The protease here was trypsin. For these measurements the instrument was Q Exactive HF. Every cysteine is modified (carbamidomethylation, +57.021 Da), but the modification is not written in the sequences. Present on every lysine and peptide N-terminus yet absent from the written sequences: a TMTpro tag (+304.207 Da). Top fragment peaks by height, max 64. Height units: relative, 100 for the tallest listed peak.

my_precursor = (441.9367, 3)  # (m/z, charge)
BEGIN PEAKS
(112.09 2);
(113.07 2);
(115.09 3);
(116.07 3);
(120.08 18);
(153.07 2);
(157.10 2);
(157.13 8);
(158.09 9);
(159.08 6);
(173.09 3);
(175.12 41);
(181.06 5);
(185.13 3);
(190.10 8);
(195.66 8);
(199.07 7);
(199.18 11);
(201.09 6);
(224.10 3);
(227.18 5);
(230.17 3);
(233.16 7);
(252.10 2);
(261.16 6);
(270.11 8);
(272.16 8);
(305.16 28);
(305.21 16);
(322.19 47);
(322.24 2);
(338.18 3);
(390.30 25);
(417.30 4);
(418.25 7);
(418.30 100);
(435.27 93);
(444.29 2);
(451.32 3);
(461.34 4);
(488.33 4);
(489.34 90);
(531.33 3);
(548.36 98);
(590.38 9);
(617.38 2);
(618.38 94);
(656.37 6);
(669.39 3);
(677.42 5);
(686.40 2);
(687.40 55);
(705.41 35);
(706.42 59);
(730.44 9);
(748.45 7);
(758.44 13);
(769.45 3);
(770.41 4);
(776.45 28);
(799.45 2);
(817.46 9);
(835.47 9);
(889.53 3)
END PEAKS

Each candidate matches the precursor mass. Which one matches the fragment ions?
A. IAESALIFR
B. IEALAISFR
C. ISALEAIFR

Final answer: A, IAESALIFR.

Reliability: 0.99
Explained peaks:
418.30 → b1
548.36 → y4
618.38 → b3
435.27 → y3
489.34 → b2
706.42 → y6
687.40 → b4-H2O
322.19 → y2
175.12 → y1
705.41 → b4
776.45 → b5
305.16 → y2-NH3
390.30 → a1
120.08 → F immonium
305.21 → cleaved tag
758.44 → b5-H2O
199.18 → int(LI-CO)
817.46 → y7-H2O
590.38 → a3
158.09 → y1-NH3
835.47 → y7
157.13 → int(AL-CO)
272.16 → int(SAL)
418.25 → y3-NH3
748.45 → a5
159.08 → int(SA)
201.09 → int(AE)
677.42 → a4
227.18 → int(LI)
461.34 → a2
889.53 → b6
531.33 → y4-NH3
185.13 → int(AL)
173.09 → int(AE-CO)
112.09 → R-NH3 immonium